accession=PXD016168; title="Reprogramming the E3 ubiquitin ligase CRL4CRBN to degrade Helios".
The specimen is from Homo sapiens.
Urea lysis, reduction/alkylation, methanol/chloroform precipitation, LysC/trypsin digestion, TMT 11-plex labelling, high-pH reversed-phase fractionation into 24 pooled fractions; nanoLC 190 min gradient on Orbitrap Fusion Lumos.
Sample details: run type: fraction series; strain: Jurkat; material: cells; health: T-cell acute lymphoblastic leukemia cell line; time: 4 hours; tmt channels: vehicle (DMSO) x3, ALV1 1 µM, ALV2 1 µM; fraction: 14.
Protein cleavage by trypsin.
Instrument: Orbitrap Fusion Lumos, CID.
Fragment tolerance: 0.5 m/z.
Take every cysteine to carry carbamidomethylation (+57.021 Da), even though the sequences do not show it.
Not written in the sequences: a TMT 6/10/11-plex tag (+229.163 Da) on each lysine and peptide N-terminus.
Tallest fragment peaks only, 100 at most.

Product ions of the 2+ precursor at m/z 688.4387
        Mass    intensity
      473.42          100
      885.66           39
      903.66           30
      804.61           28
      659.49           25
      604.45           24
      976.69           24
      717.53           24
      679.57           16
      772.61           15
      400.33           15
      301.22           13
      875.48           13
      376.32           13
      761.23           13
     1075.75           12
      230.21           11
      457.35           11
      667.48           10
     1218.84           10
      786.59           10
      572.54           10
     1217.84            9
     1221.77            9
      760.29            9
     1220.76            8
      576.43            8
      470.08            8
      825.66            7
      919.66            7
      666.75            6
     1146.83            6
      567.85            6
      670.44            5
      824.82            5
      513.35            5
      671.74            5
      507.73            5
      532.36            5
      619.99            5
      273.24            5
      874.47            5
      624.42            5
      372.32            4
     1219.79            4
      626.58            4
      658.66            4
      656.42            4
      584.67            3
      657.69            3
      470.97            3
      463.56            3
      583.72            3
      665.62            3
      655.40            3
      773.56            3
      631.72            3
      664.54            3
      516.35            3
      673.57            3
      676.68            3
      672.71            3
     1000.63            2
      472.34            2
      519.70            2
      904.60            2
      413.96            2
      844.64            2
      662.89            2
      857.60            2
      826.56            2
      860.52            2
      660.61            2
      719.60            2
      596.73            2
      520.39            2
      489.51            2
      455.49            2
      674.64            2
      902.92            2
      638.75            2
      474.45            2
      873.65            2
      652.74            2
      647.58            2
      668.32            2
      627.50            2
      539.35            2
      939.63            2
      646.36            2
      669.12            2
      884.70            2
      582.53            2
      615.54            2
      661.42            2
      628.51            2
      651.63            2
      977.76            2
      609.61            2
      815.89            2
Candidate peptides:
1. AVGFLSVPK, probability 99%
Formula: C60[13C]8H112N12[15N]2O15
Calculated mass: 1374.8641 Da
Share of listed intensity explained: 61%
What each peak is: 376.32: y(1) | 473.42: y(2) | 572.54: y(3) | 659.49: y(4) | 772.61: y(5) | 919.66: y(6) | 976.69: y(7) | 1075.75: y(8) | 301.22: b(1) | 400.33: b(2) | 457.35: b(3) | 604.45: b(4) | 717.53: b(5) | 804.61: b(6) | 903.66: b(7) | 1000.63: b(8) | 786.59: b(6)-H2O | 885.66: b(7)-H2O | 273.24: a(1) | 372.32: a(2) | 576.43: a(4) | 679.57: precursor-H2O++ | 474.45: y(2) M+1 | 660.61: y(4) M+1 | 773.56: y(5) M+1 | 904.60: b(7) M+1 | 977.76: y(7) M+1